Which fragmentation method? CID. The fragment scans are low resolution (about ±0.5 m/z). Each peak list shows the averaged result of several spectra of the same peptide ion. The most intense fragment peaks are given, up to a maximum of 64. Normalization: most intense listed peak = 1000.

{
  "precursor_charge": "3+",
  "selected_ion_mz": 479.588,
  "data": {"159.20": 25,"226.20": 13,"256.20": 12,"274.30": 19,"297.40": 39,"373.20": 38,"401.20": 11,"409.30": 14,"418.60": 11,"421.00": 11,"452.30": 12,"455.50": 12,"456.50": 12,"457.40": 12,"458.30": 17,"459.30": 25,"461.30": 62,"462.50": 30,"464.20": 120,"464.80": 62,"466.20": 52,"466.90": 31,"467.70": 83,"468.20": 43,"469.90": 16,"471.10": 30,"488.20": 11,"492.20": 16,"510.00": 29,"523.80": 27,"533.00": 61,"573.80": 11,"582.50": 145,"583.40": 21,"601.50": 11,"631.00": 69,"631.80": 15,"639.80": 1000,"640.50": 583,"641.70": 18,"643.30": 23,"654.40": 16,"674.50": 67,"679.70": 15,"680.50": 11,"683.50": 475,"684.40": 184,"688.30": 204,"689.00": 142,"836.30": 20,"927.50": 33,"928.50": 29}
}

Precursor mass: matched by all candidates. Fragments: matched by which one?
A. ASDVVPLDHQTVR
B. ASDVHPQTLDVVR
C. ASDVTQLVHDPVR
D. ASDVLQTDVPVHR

ASDVHPQTLDVVR, listed as B. How many b and y ions match? 10 for A, 15 for B, 9 for C and 8 for D.

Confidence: near certain, 99%
Interpreted peaks:
ion	m/z
b2	159.20
y8++	464.20
b9-H2O++	466.20
b5	510.00
y10++ or b11++	582.50
y11-H2O++	631.00
y11++	639.80
y12-H2O++	674.50
y12++	683.50
y8	927.50